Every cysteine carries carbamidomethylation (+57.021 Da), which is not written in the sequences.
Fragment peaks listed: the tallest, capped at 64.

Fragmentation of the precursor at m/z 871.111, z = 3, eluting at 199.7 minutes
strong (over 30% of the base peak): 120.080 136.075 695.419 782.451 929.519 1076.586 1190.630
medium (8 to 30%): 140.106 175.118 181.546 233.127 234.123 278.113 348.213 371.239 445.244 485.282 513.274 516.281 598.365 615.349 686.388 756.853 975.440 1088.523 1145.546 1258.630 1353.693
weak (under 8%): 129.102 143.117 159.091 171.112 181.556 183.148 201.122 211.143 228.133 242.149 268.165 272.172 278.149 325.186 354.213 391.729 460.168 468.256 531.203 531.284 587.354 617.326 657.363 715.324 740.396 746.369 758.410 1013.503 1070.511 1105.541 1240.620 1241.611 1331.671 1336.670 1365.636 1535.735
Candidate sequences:
1. GLPYK[Propionyl]ATENDIYNFFSPLNPVR (confidence 90%)
PTMs: propionylation on K5
Backbone bonds with an ion: 15 of 21
Measured neutral mass: 2610.311 Da
Order taken from the database: G1-L2, Y4-K5, T7-D10, P20-V21
Assignments:
Imm-F 120.080
Imm-Y 136.075
a2 143.117
b2 171.112
y1 175.118
LP-CO internal 183.148
LP internal 211.143
LN internal 228.133
b3 268.165
YN internal 278.113
PLN internal 325.186
y6(2+) 348.213
y3-NH3 354.213
y3 371.239
y7(2+) 391.729
PYK[Propionyl] internal 445.244
TEND internal 460.168
y4-NH3 468.256
y4 485.282
PYK[Propionyl]A internal 516.281
a5 587.354
y5 598.365
b5 615.349
PYK[Propionyl]AT internal 617.326
b6 686.388
y6 695.419
PYK[Propionyl]ATE internal 746.369
y7 782.451
y8 929.519
y9 1076.586
b10 1145.546
y10 1190.630
b11-H2O 1240.620
b11-NH3 1241.611
b11 1258.630
y11-NH3 1336.670
y11 1353.693
b13 1535.735

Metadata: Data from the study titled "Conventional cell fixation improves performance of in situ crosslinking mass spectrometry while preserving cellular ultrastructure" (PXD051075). Organisms in this study: Escherichia coli and Homo sapiens. Live, formaldehyde-fixed or fixed+permeabilized A549 cells labeled with 1 mM NHS ester for 30 min, Tris-quenched, formaldehyde reversed by boiling, SP3 cleanup, trypsin digest, C18 ZipTip; nanoLC C18 50 cm, Orbitrap Eclipse DDA stepped HCD. Sample details: strain: A549; material: cells; treatment: no fixation; dose: 1 mM labeling reagent; time: 30 min labeling; medium: Ham's F-12K with 10% FBS. The digest was prepared with trypsin. Spectra were acquired by HCD fragmentation; the instrument was Orbitrap Eclipse.